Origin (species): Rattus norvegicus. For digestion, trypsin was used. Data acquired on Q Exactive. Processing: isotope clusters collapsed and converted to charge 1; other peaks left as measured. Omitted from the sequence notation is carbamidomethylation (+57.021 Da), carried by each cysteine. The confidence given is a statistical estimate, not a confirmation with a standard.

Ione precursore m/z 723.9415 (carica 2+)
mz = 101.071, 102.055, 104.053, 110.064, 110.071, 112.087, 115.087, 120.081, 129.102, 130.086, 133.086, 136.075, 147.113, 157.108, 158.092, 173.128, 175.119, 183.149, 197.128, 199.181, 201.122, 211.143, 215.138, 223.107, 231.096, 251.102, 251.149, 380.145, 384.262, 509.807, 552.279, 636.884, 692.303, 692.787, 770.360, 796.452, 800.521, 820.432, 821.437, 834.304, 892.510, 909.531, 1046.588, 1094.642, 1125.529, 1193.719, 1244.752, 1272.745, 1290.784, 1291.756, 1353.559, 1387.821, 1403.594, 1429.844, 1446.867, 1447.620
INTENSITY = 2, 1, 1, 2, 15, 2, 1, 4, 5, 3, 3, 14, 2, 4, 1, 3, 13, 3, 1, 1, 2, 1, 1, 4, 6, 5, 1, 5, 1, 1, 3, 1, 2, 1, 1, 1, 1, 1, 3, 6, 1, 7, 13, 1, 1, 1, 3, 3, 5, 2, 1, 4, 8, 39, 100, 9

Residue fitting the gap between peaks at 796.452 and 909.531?
The spacing of 113.079 matches leucine or isoleucine (L/I), whose residue mass is 113.084.

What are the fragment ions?
y1 +R at 175.119, y9 at 1094.642, y10 +V at 1193.719, y11 +P at 1290.784, b7 at 796.452, b8 +L at 909.531, b9 +H at 1046.588, b11 +II at 1272.745, b11++ at 636.884, y1-H2O at 157.108, y1-NH3 at 158.092, y3-NH3 at 384.262, b8-NH3 at 892.510, precursor at 1446.867, imm Q at 101.071, imm M at 104.053, imm H at 110.071, imm R-NH3 at 112.087

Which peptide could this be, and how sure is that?
#1 RPVMQALLHIIR (almost certain, 99%)

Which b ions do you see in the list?
b7, b8, b9 and b11.

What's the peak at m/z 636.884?
m/z 636.884: b11++, the first 11 residues (RPVMQALLHII), charge 2+.